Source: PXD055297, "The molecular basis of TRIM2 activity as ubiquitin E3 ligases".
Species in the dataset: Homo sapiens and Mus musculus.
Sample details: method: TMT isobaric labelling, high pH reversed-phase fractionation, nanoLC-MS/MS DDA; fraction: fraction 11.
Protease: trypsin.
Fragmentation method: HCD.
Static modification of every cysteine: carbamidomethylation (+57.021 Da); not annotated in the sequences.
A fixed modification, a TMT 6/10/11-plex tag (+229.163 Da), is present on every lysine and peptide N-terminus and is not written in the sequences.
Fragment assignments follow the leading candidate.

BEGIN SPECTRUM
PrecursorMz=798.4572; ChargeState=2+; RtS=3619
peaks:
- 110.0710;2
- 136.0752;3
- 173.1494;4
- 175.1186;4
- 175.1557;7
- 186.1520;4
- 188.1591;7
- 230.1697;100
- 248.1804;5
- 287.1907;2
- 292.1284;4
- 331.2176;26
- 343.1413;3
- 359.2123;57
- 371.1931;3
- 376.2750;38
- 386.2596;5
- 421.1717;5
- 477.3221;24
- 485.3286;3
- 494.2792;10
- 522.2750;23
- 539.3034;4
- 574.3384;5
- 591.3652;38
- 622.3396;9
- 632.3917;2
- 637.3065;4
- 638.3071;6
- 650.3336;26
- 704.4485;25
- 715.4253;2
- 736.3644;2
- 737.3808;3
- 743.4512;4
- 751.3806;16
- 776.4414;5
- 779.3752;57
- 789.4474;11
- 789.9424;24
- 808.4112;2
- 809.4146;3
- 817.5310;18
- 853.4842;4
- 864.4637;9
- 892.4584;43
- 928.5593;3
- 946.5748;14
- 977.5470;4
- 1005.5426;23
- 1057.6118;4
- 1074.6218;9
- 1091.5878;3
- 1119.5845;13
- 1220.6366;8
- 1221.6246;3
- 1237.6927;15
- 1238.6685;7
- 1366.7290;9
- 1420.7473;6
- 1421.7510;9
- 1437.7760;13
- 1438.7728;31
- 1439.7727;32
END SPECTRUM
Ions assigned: y1 +K (376.2750), y2 +T (477.3221), y3 +N (591.3652), y4 +L (704.4485), y5 +L (817.5310), y6 +E (946.5748), y8 +YQ (1237.6927), b1 +E (359.2123), b2 +Y (522.2750), b3 +Q (650.3336), b4 +E (779.3752), b5 +L (892.4584), b6 +L (1005.5426), b7 +N (1119.5845), b8 +T (1220.6366), y3-NH3 (574.3384), y6-H2O (928.5593), y7-NH3 (1057.6118), a1 (331.2176), a2 (494.2792), a3 (622.3396), a4 (751.3806), a5 (864.4637), a6 (977.5470), a7 (1091.5878), precursor-H2O++ (789.4474), precursor-NH3++ (789.9424), internal YQ (292.1284), internal QEL (371.1931), internal YQE (421.1717), imm. Y (136.0752), whole tag (230.1697)
Rank 1: EYQELLNTK [confident, 99%]
Modifications: only the fixed ones
Share of listed intensity explained: 76%
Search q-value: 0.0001
Species: Mus musculus
Residues the ladder does not order: none